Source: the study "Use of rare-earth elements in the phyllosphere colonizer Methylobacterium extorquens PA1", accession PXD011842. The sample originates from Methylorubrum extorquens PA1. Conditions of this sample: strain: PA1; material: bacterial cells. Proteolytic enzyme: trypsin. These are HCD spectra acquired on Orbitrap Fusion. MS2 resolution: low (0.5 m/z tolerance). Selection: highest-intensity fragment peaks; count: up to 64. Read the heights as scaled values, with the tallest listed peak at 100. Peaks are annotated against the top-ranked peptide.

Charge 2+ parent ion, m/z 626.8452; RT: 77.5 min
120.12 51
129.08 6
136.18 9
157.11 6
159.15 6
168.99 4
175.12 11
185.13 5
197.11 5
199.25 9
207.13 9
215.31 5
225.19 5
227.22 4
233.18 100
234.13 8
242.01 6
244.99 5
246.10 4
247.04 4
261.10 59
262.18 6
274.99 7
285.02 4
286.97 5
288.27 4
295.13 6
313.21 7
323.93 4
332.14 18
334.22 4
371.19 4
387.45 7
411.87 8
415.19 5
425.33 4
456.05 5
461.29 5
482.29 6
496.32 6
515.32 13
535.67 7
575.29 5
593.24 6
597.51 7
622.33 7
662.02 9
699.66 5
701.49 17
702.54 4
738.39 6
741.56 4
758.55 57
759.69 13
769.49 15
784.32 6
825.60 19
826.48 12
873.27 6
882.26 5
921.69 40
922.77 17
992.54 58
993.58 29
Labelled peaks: y1 = 175.12, y2 = 288.27, y3 = 387.45, y4 = 515.32, y5 = 701.49, y6 = 758.55, y7 = 921.69, y7++ = 461.29, y8 = 992.54, b2 = 261.10, b3 = 332.14, b6 = 738.39, y1-H2O = 157.11, a2 = 233.18, imm. Y = 136.18, imm. W = 159.15, y5 isotope = 702.54, y6 isotope = 759.69, y7 isotope = 922.77, y8 isotope = 993.58
Best match: FLAYGWQVLR, 99%
Modified residues: none
Mass error: -0.5 ppm
Intensity explained: 60%
Bond coverage: 8 of 9
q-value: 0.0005
From protein: Transketolase (tkt, A0AAX3WE77)
Protein positions: 226-235
Taxon: Methylorubrum extorquens
Order not fixed by the main ion series: F1-L2